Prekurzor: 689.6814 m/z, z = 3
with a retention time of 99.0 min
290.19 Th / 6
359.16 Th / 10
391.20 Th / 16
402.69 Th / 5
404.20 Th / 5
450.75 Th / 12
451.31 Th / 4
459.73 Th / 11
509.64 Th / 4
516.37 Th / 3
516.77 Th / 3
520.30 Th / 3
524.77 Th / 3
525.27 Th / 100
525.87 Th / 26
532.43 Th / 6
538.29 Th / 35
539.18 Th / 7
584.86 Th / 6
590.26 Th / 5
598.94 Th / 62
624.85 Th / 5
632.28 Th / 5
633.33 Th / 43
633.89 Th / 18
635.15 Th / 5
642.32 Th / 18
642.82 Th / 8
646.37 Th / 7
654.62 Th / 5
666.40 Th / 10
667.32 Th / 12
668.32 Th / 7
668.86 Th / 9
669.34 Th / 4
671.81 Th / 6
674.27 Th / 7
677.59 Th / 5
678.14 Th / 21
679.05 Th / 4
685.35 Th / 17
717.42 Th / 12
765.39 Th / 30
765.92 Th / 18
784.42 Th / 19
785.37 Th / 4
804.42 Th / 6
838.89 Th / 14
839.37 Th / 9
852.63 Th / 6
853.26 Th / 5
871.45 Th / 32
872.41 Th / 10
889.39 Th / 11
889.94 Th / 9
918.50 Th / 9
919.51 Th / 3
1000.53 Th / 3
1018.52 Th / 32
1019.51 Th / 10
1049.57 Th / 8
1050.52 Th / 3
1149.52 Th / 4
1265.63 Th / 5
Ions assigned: 290.19: y2 +DR, 391.20: y3 +T, 538.29: y4 +F, 685.35: y5 +F, 784.42: y6 +V, 871.45: y7 +S, 1018.52: y8 +F, 1149.52: y9 +M, 632.28: y10++ +N, 404.20: b1 +(+304.21)-V, 532.43: b2 +Q, 646.37: b3 +N, 717.42: b4 +A, 804.42: b5 +S, 918.50: b6 +N, 459.73: b6++, 1049.57: b7 +M, 525.27: b7++, 598.94: b8++ +F, 642.32: b9++ +S, 765.39: b11++ +VF, 838.89: b12++ +F, 889.39: b13++ +T, 520.30: y4-H2O, 1000.53: y8-H2O, 516.37: b7-H2O++, 1265.63: b9-H2O, 633.33: b9-H2O++, 539.18: y4 M+1, 785.37: y6 M+1, 872.41: y7 M+1, 919.51: b6 M+1, 1019.51: y8 M+1, 1050.52: b7 M+1
Candidate: (+304.21)-VQNASNMFSVFFTDR (99%)
Modifications: a TMTpro tag on the N-terminus
Elemental formula: C86[13C]7H140N22[15N]2O27S
Error: +0.4 ppm
Explained intensity: 69%
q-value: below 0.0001
Taxon: Streptomyces formicae
Observed mass: 2066.022 Da
Residues the ladder does not order: D14-R15

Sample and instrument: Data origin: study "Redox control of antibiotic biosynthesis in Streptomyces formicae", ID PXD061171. The specimen is from Streptomyces formicae. Recorded for this sample: material: whole-cell biomass; medium: SFM agar; time: 5 days growth. The peptides come from proteins digested with trypsin. The mass spectrometer used was Orbitrap Eclipse, with CID as the fragmentation method. MS2 resolution: low (0.5 m/z tolerance).